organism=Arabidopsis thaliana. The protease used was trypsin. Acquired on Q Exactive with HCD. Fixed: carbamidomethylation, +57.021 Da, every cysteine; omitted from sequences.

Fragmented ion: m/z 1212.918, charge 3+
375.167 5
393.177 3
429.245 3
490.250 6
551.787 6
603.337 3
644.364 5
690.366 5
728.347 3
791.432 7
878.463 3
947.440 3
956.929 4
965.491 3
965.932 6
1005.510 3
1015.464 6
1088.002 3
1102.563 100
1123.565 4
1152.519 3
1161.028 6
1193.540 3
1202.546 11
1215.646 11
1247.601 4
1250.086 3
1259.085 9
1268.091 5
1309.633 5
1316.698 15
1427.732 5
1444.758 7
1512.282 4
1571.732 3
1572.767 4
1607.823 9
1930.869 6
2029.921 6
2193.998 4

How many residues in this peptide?
Residue count: 33.

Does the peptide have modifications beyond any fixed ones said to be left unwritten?
None to report.

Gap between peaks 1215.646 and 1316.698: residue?
The spacing of 101.052 matches threonine (T), whose residue mass is 101.048.

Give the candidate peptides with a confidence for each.
KTVSDIFSSGTGEFDETEVYQTIPSDLSIDVEK
Chance of being right: 0.99
Other contenders: none

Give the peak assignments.
1102.563 [y(10)] | 1316.698 [y(12)] | 1215.646 [y(11)] | 1202.546 [b(22)-18^2] | 1607.823 [y(14)] | 1259.085 [b(23)-18^2] | 1444.758 [y(13)] | 791.432 [b(7)] | 965.932 [b(18)^2] | 2029.921 [b(19)] | 551.787 [y(10)^2] | 490.250 [y(4)] | 1015.464 [b(19)^2] | 1930.869 [b(18)] | 1161.028 [b(21)^2] | 375.167 [internal YQT-18] | 1268.091 [b(23)^2] | 690.366 [y(6)] | 644.364 [b(6)] | 1427.732 [y(13)-17] | 1309.633 [b(13)] | 1123.565 [b(11)] | 956.929 [b(18)-18^2] | 603.337 [y(5)] | 878.463 [b(8)] | 393.177 [internal YQT] | 1571.732 [b(15)] | 965.491 [b(9)] | 1005.510 [y(9)] | 1152.519 [b(21)-17^2] | 1088.002 [b(20)-18^2]

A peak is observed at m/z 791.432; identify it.
m/z 791.432 corresponds to b(7), i.e. the first 7 residues (KTVSDIF), charge 1+.

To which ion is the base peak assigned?
m/z 1102.563 is y(10): the last 10 residues (PSDLSIDVEK), charge 1+.